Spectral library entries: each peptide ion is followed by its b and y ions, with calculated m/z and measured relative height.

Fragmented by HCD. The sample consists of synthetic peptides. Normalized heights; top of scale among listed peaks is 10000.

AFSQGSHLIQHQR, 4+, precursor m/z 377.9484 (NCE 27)
538.291,10000 y9++
568.295,4600 y4+
681.379,4165 y5+
645.837,3418 y11++
440.236,3391 y3+
466.265,2571 y7++
794.463,2362 y6+
303.178,1655 y2+
219.113,1353 b2+
430.894,1102 y11+++
175.119,1101 y1+
602.321,1028 y10++
509.781,880 y8++
397.735,828 y6++
220.622,548 y3++
341.193,518 y5++
359.197,382 y9+++
311.179,322 y7+++
284.651,235 y4++
931.522,191 y7+
1075.576,186 y9+
340.190,179 y8+++
479.916,137 y12+++
401.883,102 y10+++
1018.554,82 y8+

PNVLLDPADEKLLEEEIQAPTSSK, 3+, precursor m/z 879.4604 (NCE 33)
212.103,10000 b2+
311.171,9595 b3+
519.277,7446 y5+
993.007,4236 y18++
424.255,3657 b4+
590.314,3164 y6+
652.366,2832 b6+
1089.542,2058 y10+
1218.585,1842 y11+
718.373,1791 y7+
1331.669,1765 y12+
960.500,1431 y9+
831.457,1284 y8+
537.340,1164 b5+
1444.753,1102 y13+
321.177,984 y3+
1163.605,961 y21++
1107.063,887 y20++
1050.521,800 y19++
851.449,613 y15++
147.113,499 y1+
234.145,490 y2+
1213.139,482 y22++
1064.526,396 b10+
1572.848,368 y14+
903.462,349 b16++
422.225,346 y4+
935.483,276 b9+
944.481,230 y17++
786.928,218 y14++
820.456,202 b8+

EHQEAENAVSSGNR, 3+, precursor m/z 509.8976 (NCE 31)
520.247,10000 y5+
909.370,2773 b8+
619.316,2228 y6+
838.333,1807 b7+
455.188,1584 b8++
433.215,1508 y4+
419.670,1316 b7++
724.290,1057 b6+
346.183,943 y3+
595.247,775 b5+
690.353,392 y7+
175.119,376 y1+
260.627,339 y5++
524.210,312 b4+
362.648,293 b6++
395.167,292 b3+
267.109,273 b2+
310.162,190 y6++

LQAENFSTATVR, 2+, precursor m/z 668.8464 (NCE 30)
1095.543,10000 y10+
242.150,6929 b2+
895.463,4058 y8+
634.352,3899 y6+
1024.506,3350 y9+
175.119,2356 y1+
781.420,2273 y7+
313.187,1808 b3+
446.272,899 y4+
547.320,875 y5+
375.235,839 y3+
442.230,748 b4+
556.273,739 b5+
612.304,517 y11++
1223.601,508 y11+
274.187,421 y2+
703.341,396 b6+

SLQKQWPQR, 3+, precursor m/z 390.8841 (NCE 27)
400.230,10000 y3+
586.310,2656 y4+
714.368,2144 y5+
201.123,1443 b2+
175.119,1423 y1+
585.336,1196 b5+
200.619,1041 y3++
303.178,875 y2+
421.735,849 y6++
485.764,690 y7++
542.307,328 y8++
329.182,295 b3+
842.463,267 y6+
457.277,248 b4+
771.415,158 b6+
386.211,145 b6++
357.688,55 y5++
434.737,43 b7++
293.658,39 y4++
293.171,26 b5++

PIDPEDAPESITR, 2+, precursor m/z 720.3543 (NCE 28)
326.171,10000 b3+
1114.537,8945 y10+
1229.564,4788 y11+
702.378,3394 y6+
557.772,3132 y10++
773.415,2761 y7+
211.144,2710 b2+
615.286,2598 y11++
888.442,1451 y8+
667.293,938 b6+
738.330,820 b7+
1017.485,639 y9+
552.266,506 b5+
476.283,499 y4+
1342.649,446 y12+
175.119,375 y1+
276.167,293 y2+
423.224,178 b4+
605.325,144 y5+
389.251,115 y3+
671.828,107 y12++
509.246,102 y9++
964.426,99 b9+
351.693,88 y6++

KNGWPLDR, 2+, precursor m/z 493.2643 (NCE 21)
857.426,10000 y7+
500.283,5278 y4+
743.383,3052 y6+
175.119,2568 y1+
811.410,1947 b7+
686.362,1067 y5+
486.246,1033 b4+
243.145,485 b2+

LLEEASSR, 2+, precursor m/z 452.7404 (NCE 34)
678.305,10000 y6+
549.263,3625 y5+
420.220,2944 y4+
791.389,2549 y7+
227.175,1748 b2+
175.119,1688 y1+
349.183,823 y3+
262.151,359 y2+
275.135,145 y5++